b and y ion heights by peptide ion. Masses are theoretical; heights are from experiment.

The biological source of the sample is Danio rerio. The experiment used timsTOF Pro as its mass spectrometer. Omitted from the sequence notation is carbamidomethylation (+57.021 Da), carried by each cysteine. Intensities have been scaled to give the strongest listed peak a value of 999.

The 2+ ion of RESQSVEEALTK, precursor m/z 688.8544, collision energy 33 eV
248.160 62 y(2)
286.151 166 b(2)
361.245 308 y(3)
373.183 123 b(3)
432.282 444 y(4)
501.242 154 b(4)
561.324 259 y(5)
588.274 228 b(5)
687.342 284 b(6)
690.367 999 y(6)
816.385 173 b(7)
876.467 55 y(8)
945.427 136 b(8)
1016.464 302 b(9)
1091.558 253 y(10)
1129.548 68 b(10)
1230.596 62 b(11)

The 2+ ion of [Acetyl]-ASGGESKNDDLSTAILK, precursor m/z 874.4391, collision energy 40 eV
201.087 333 b(2)
258.108 207 b(3)
260.197 801 y(2)
315.130 513 b(4)
373.281 936 y(3)
444.173 342 b(5)
444.318 459 y(4)
531.205 594 b(6)
545.366 81 y(5)
632.398 999 y(6)
659.299 90 b(7)
745.482 729 y(7)
773.342 270 b(8)
860.509 234 y(8)
888.369 90 b(9)
975.536 234 y(9)
1003.396 900 b(10)
1089.579 369 y(10)
1116.480 270 b(11)
1304.706 81 y(12)
1375.597 81 b(14)
1488.681 81 b(15)

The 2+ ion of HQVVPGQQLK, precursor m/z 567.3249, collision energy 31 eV
260.197 34 y(2)
266.125 105 b(2)
365.193 220 b(3)
388.255 125 y(3)
464.262 533 b(4)
516.314 27 y(4)
561.314 20 b(5)
573.336 106 y(5)
618.336 64 b(6)
670.388 999 y(6)
746.394 130 b(7)
769.457 141 y(7)
868.525 63 y(8)
874.453 149 b(8)
987.537 33 b(9)
996.584 50 y(9)

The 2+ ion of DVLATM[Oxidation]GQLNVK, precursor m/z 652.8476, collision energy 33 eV
215.103 449 b(2)
246.181 999 y(2)
328.187 432 b(3)
360.224 423 y(3)
399.224 440 b(4)
473.308 550 y(4)
500.271 195 b(5)
601.367 254 y(5)
647.307 169 b(6)
658.388 474 y(6)
805.424 347 y(7)
832.387 398 b(8)
906.471 415 y(8)
977.508 364 y(9)

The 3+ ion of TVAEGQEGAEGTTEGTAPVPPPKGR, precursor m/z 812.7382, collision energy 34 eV
401.203 540 b(4)
458.225 759 b(5)
586.283 180 b(6)
651.394 819 y(6)
715.326 999 b(7)
832.934 620 y(17)++
843.384 460 b(9)
847.515 819 y(8)
861.444 959 y(18)++
925.966 939 y(19)++
1018.506 280 y(21)++
1083.027 859 y(22)++
1118.546 919 y(23)++

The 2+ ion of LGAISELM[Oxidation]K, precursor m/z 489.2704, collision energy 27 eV
242.150 238 b(3)
294.148 254 y(2)
355.234 230 b(4)
407.232 568 y(3)
536.275 193 y(4)
571.309 391 b(6)
623.307 999 y(5)
736.391 701 y(6)
807.428 242 y(7)
864.450 713 y(8)

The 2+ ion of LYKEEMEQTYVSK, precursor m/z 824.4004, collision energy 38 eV
234.145 581 y(2)
277.155 500 b(2)
333.213 999 y(3)
405.250 500 b(3)
496.277 709 y(4)
534.292 523 b(4)
597.324 627 y(5)
663.335 441 b(5)
725.383 163 y(6)
794.375 569 b(6)
854.425 116 y(7)
923.418 430 b(7)
985.466 732 y(8)
1051.476 232 b(8)
1114.509 720 y(9)
1152.524 139 b(9)
1243.551 128 y(10)
1371.646 221 y(11)

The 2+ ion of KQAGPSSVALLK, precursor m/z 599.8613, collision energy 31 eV
257.161 712 b(2)
260.197 333 y(2)
328.198 592 b(3)
373.281 342 y(3)
385.219 305 b(4)
444.318 888 y(4)
543.386 638 y(5)
569.304 416 b(6)
630.419 296 y(6)
656.336 268 b(7)
717.451 250 y(7)
755.405 370 b(8)
814.503 620 y(8)
826.442 666 b(9)
871.525 564 y(9)
939.526 426 b(10)
942.562 999 y(10)
1052.610 204 b(11)
1070.620 314 y(11)

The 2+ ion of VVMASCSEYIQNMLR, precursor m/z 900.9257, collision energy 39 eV
199.144 340 b(2)
288.203 294 y(2)
330.185 189 b(3)
401.222 157 b(4)
419.243 424 y(3)
488.254 209 b(5)
533.286 124 y(4)
648.284 268 b(6)
661.345 999 y(5)
735.316 137 b(7)
774.429 431 y(6)
864.359 248 b(8)
937.492 353 y(7)
1027.422 65 b(9)
1066.535 144 y(8)
1140.506 340 b(10)
1153.567 300 y(9)
1313.598 59 y(10)
1400.630 65 y(11)
1471.667 59 y(12)

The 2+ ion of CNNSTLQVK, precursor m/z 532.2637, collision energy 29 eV
246.181 593 y(2)
275.081 457 b(2)
374.240 880 y(3)
389.124 728 b(3)
487.324 847 y(4)
577.203 847 b(5)
588.372 643 y(5)
675.404 999 y(6)
690.288 152 b(6)
789.446 372 y(7)
818.346 406 b(7)
903.489 372 y(8)
917.415 406 b(8)

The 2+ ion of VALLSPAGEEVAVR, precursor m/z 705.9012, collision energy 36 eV
274.187 130 y(2)
284.197 424 b(3)
345.224 154 y(3)
397.281 165 b(4)
444.293 337 y(4)
484.313 168 b(5)
573.336 161 y(5)
581.366 91 b(6)
652.403 88 b(7)
702.378 133 y(6)
759.400 287 y(7)
830.437 337 y(8)
838.467 130 b(9)
927.489 999 y(9)
1014.521 414 y(10)
1127.605 266 y(11)
1240.690 42 y(12)

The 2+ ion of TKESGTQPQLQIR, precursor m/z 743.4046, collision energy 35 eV
230.150 363 b(2)
288.203 383 y(2)
359.193 581 b(3)
416.262 445 y(3)
446.225 547 b(4)
503.246 240 b(5)
529.346 410 y(4)
604.294 185 b(6)
657.404 356 y(5)
732.352 657 b(7)
754.457 999 y(6)
829.405 219 b(8)
882.516 144 y(7)
957.464 157 b(9)
983.563 150 y(8)
1040.585 267 y(9)
1127.617 89 y(10)
1256.659 75 y(11)